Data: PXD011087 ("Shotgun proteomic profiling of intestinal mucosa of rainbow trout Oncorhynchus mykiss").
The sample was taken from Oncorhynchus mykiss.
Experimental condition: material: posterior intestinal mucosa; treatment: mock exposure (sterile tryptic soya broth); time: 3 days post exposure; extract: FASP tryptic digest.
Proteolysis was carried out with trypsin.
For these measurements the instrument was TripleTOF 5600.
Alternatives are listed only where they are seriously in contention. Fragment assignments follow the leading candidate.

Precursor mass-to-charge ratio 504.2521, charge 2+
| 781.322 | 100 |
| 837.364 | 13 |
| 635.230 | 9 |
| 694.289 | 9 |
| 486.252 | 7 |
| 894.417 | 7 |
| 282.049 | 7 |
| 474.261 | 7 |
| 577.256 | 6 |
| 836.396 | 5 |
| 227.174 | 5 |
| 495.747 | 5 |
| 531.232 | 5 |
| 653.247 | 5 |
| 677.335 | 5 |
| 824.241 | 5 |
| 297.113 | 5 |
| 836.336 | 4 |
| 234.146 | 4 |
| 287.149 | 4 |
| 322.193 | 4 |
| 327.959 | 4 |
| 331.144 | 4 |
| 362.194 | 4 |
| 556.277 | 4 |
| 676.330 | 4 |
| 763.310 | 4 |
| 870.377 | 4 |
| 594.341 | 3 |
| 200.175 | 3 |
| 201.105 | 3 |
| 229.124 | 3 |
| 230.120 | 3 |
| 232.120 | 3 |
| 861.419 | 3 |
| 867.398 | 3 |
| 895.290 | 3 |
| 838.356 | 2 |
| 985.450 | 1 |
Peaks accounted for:
234.15,y2
531.23,y4
694.29,y5
781.32,y6
894.42,y7
227.17,b2
763.31,y6-H2O
495.75,parent-NH3++
Proposed sequence: LISYC(cam)HSK
Match probability: 0.99
Alternatives: -
Modified residues: carbamidomethylation on C5 | Precursor error: -0.9 ppm | Share of listed intensity explained: 50% | Cleavages seen: 5 of 7 | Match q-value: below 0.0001 | Protein: NADP-dependent oxidoreductase domain-containing protein (LOC110490236, A0A8L0DJA5) | Protein positions: 196-203 | Organism: Oncorhynchus mykiss | Precursor neutral mass: 1006.490 Da | Order taken from the database: C5-H6, S7-K8